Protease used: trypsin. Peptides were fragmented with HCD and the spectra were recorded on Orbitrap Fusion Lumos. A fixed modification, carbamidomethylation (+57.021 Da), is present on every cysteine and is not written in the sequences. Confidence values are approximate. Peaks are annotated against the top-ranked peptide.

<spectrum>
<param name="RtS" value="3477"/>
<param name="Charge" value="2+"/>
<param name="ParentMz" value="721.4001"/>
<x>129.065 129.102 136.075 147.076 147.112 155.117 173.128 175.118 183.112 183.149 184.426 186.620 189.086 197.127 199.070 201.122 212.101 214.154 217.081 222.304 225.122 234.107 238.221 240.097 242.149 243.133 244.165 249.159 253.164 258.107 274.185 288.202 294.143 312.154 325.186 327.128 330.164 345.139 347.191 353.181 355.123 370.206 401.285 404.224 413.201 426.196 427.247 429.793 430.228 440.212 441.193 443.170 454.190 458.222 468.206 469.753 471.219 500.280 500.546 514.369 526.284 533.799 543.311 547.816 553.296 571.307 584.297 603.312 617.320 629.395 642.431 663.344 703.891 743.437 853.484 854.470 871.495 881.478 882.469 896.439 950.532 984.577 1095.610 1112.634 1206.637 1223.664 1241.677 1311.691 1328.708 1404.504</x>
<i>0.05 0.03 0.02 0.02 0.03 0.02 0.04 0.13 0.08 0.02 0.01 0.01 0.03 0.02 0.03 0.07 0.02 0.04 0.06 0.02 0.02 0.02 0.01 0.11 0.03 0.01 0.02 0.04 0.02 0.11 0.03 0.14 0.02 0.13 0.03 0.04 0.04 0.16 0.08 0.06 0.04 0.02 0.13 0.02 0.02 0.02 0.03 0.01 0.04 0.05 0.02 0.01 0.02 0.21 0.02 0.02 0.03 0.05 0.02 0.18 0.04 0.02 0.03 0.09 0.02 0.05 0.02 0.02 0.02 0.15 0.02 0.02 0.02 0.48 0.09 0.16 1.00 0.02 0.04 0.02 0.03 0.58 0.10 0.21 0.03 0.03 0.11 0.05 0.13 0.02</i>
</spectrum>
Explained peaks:
- 175.118: y1 +R
- 288.202: y2 +L
- 401.285: y3 +L
- 514.369: y4 +L
- 629.395: y5 +D
- 743.437: y6 +N
- 871.495: y7 +Q
- 984.577: y8 +I
- 1112.634: y9 +Q
- 1241.677: y10 +E
- 1328.708: y11 +S
- 201.122: b2 +LS
- 330.164: b3 +E
- 458.222: b4 +Q
- 571.307: b5 +I
- 853.484: y7-H2O
- 854.470: y7-NH3
- 427.247: y7-H2O 2+
- 1095.610: y9-NH3
- 547.816: y9-H2O 2+
- 1223.664: y10-H2O
- 1311.691: y11-NH3
- 183.112: b2-H2O
- 312.154: b3-H2O
- 440.212: b4-H2O
- 441.193: b4-NH3
- 553.296: b5-H2O
- 173.128: a2
- 430.228: a4
- 543.311: a5
- 189.086: internal-SE-CO
- 199.070: internal-SE-H2O
- 214.154: internal-QI-CO
- 217.081: internal-SE
- 240.097: internal-EQ-H2O
- 242.149: internal-QI
- 258.107: internal-EQ
- 327.128: internal-SEQ-H2O
- 345.139: internal-SEQ
- 370.206: internal-QIQ
- 471.219: internal-IQND
Matches:
1) LSEQIQNDLLLR, 0.99
Chemical formula: C62H108N18O21; Theoretical neutral mass: 1440.7936 Da; Share of listed intensity explained: 81%; Bonds covered: 11 of 11; Measured neutral mass: 1440.786 Da; Order not shown by the fragments: none